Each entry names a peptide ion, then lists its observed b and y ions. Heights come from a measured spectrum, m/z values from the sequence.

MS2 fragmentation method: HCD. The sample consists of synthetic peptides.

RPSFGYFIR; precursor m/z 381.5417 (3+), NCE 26
175.119|19(y1) 218.139|10(y3++) 254.161|19(b2) 273.145|4(b5++) 288.203|36(y2) 299.671|4(y4++)
341.193|29(b3) 354.677|1(b6++) 435.271|100(y3) 488.262|14(b4) 545.283|77(b5) 598.335|24(y4)
655.356|37(y5) 708.346|17(b6)

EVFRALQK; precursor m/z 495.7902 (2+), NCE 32
147.113|100(y1) 229.118|28(b2) 275.171|23(y2) 302.166|4(b5++) 308.200|2(y5++) 358.708|2(b6++)
381.735|19(y6++) 388.255|7(y3) 431.269|31(y7++) 459.293|11(y4) 532.288|17(b4) 603.325|26(b5)
615.394|14(y5) 716.409|86(b6) 762.462|77(y6) 844.468|80(b7) 861.531|11(y7)

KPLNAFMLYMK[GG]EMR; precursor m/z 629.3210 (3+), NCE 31
175.119|18(y1) 226.155|3(b2) 306.159|28(y2) 336.197|4(b6++) 339.174|7(y4++) 339.239|2(b3)
401.718|1(b7++) 404.694|24(y5++) 435.202|35(y3) 453.282|2(b4) 486.225|22(y6++) 524.319|23(b5)
542.768|3(y7++) 608.288|2(y8++) 671.388|52(b6) 677.340|81(y4) 717.341|2(y10++) 802.428|72(b7)
808.380|100(y5) 915.512|50(b8) 971.444|81(y6) 1078.575|20(b9) 1084.528|20(y7) 1209.616|3(b10)
1215.568|6(y8)

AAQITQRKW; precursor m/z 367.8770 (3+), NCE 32
143.081|40(b2) 205.097|21(y1) 271.140|20(b3) 309.180|5(y4++) 333.192|15(y2) 359.703|25(y5++)
384.224|2(b4) 416.245|14(y6++) 480.275|4(y7++) 489.293|33(y3) 515.793|8(y8++) 617.352|100(y4)
718.399|80(y5) 831.484|27(y6)

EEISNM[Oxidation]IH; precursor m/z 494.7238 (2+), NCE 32
156.077|45(y1) 259.092|38(b2) 269.161|20(y2) 309.139|5(y5++) 365.681|3(y6++) 416.196|16(y3)
530.239|25(y4) 617.271|100(y5) 730.355|29(y6)

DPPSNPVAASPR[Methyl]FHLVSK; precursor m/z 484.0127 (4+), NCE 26
147.113|2(y1) 213.087|6(b2) 234.145|6(y2) 310.140|1(b3) 333.213|2(y3) 409.572|2(y11+++)
474.945|7(y13+++) 499.301|2(y8++) 511.215|22(b5) 542.817|4(y9++) 574.321|19(y16+++) 578.335|15(y10++)
608.267|11(b6) 613.854|100(y11++) 663.388|6(y12++) 707.336|1(b7) 711.914|15(y13++) 768.936|5(y14++)
812.452|4(y15++)